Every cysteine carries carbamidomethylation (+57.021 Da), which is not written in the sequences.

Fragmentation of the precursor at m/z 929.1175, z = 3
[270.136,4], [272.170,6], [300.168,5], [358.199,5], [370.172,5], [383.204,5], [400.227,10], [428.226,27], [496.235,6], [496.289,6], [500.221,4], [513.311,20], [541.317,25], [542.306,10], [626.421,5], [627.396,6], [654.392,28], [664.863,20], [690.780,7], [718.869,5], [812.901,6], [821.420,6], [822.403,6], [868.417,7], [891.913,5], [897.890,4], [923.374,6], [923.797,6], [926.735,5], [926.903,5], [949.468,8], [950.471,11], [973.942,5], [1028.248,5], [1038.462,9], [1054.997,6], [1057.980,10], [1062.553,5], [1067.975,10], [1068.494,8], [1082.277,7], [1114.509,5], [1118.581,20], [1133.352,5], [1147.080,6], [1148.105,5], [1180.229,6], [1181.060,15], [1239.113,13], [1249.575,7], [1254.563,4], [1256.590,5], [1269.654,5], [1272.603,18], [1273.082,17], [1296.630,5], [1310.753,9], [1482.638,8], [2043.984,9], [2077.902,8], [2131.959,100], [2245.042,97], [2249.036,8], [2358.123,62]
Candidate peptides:
- GALWILGEYCSTKEDIQSVMTEVR (probable, 90%)
PTMs: only the fixed ones | Chemical formula: C121H193N31O40S2 | Calculated mass: 2784.3463 Da | Precursor error: -5.6 ppm | Matched intensity: 52% | Backbone bonds with an ion: 9 of 23 | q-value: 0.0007 | Protein's organism: Mus musculus | Measured neutral mass: 2784.331 Da
Fragment annotation:
- int(LW), 300.17
- b4, 428.23
- b5, 541.32
- b6, 654.39
- y7, 821.42
- y15 2+, 891.91
- y8, 949.47
- y18-NH3 2+, 1057.98
- y9, 1062.55
- y19-NH3 2+, 1114.51
- b22 2+, 1256.59
- y21 2+, 1272.60
- y18, 2131.96
- y19, 2245.04
- y20, 2358.12

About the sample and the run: The sample derives from Mus musculus. Conditions of this sample: material: sperm from caudal epididymis; time: 8 weeks old; multiplexed genotypes: Tmem232 knockout and wild type. Peptides were generated by digestion with trypsin. Analysis was carried out on timsTOF Pro. Charge deconvolution was applied to those fragments whose charge was readable.